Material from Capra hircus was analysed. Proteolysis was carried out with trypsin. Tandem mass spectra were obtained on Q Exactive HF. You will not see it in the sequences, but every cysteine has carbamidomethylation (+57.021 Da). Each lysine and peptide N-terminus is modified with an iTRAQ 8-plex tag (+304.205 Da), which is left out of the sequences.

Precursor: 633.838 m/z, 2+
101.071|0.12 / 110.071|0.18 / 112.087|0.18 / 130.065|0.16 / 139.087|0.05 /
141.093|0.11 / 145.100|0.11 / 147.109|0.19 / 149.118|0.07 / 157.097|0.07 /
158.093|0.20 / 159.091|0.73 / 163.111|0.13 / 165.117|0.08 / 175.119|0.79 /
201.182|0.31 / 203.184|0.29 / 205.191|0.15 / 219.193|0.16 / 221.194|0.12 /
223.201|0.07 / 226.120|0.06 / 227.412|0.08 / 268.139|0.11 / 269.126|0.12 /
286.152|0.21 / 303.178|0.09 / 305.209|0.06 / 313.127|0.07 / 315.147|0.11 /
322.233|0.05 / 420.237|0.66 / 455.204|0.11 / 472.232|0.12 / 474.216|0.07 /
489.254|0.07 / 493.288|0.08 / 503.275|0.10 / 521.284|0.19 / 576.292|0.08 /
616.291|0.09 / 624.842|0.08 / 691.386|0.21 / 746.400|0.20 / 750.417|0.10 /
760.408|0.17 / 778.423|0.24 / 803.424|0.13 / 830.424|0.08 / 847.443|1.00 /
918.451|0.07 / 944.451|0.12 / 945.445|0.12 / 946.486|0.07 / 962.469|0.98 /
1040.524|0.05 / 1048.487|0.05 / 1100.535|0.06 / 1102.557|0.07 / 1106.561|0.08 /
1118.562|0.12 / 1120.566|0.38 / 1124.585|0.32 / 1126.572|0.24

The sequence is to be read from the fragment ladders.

Neutral mass 1265.661 Da (precursor m/z 633.838, 2+).

y series, C-terminal end first, starting from the mass of water plus a proton (19.018):
y1 175.119: +156.101 = R
y2 303.178: +128.059 = Q
y3 489.254: +186.076 = W
y4 576.292: +87.038 = S
y6 746.400: +170.108 = a mass that would fit A + V, or G + L/I
y7 847.443: +101.043 = T
Going from the last y ion to the whole peptide (MH+): 419.23 = D with the terminal +304.21

Take a proton (1.007) as the start and read the b series from the N-terminus:
b1 420.237: +419.230 = D with the terminal +304.21
b2 521.284: +101.047 = T
b4 691.386: +170.102 = a mass that would fit A + V, or G + L/I
b5 778.423: +87.037 = S
How far from the last b ion to MH+ minus water? 470.24 = a stretch that the mass alone does not identify

These singly charged ions give only part of the sequence: DT{170.102}SWQR.

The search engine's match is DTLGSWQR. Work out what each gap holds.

170.102 Da is LG, whose residues add up to 170.106.
Its calculated mass is 1265.667 Da, and the precursor gives 1265.661.

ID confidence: firm
Fragment annotation: 101.071 is Q immonium; 112.087 is R-NH3 immonium; 158.093 is y1-NH3; 159.091 is W immonium; 175.119 is y1; 286.152 is y2-NH3; 303.178 is y2; 315.147 is internal WQ; 420.237 is b1; 472.232 is y3-NH3; 489.254 is y3; 493.288 is a2; 503.275 is b2-H2O; 521.284 is b2; 576.292 is y4; 616.291 is y5-NH3; 624.842 is parent-H2O 2+; 691.386 is b4; 746.400 is y6; 760.408 is b5-H2O; 778.423 is b5; 830.424 is y7-NH3; 847.443 is y7; 946.486 is b6-H2O